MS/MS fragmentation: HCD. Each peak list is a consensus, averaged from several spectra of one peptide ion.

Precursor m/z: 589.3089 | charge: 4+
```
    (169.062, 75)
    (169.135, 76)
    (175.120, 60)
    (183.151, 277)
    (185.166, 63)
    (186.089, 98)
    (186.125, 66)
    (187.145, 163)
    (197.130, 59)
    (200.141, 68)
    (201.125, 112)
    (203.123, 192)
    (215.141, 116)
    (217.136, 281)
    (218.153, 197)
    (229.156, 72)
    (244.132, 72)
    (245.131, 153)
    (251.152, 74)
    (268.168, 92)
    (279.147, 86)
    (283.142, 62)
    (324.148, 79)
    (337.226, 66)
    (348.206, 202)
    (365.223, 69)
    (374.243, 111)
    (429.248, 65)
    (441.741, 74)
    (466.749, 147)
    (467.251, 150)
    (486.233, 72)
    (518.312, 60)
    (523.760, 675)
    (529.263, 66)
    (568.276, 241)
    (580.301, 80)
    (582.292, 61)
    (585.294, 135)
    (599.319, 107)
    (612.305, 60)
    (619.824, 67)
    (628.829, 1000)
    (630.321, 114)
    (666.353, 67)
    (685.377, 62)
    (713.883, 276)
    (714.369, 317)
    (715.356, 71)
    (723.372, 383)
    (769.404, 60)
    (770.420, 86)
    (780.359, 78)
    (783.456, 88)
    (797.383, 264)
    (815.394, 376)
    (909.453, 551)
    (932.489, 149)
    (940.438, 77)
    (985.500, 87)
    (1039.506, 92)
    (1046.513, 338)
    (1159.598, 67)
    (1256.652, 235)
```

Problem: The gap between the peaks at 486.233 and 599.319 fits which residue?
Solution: Difference 113.086, in line with leucine or isoleucine (L/I) (residue mass 113.084).

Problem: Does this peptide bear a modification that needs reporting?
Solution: No.

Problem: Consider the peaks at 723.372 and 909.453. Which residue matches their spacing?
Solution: For a gap of 186.081, the match is tryptophan (W), with residue mass 186.079.

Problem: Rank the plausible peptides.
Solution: {"ANGKDIDTIGIPIHWGYEGVAK": "firm"}

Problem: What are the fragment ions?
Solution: 218.153 y2 +AK; 374.243 y4 +GV; 666.353 y6 +YE; 723.372 y7 +G; 909.453 y8 +W; 1046.513 y9 +H; 523.760 y9++; 1159.598 y10 +I; 580.301 y10++; 1256.652 y11 +P; 628.829 y11++; 685.377 y12++ +I; 713.883 y13++ +G; 770.420 y14++ +I; 186.089 b2 +AN; 486.233 b5 +GKD; 599.319 b6 +I; 815.394 b8 +DT; 985.500 b10 +IG; 200.141 y2-H2O; 201.125 y2-NH3; 619.824 y11-H2O++; 169.062 b2-NH3; 582.292 b6-NH3; 797.383 b8-H2O; 186.125 int GK; 187.145 int TI-CO; 197.130 int TI-H2O; 215.141 int TI; 244.132 int KD; 251.152 int IH; 268.168 int GIP; 324.148 int HW; 348.206 int PIH

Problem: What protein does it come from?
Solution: Formate dehydrogenase-O major subunit (fdoG, P32176), residues 963 to 984.

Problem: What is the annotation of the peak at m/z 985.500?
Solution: m/z 985.500 = b10; the first 10 residues (ANGKDIDTIG), charge 1+.

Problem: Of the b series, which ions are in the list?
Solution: b2, b5, b6, b8 and b10.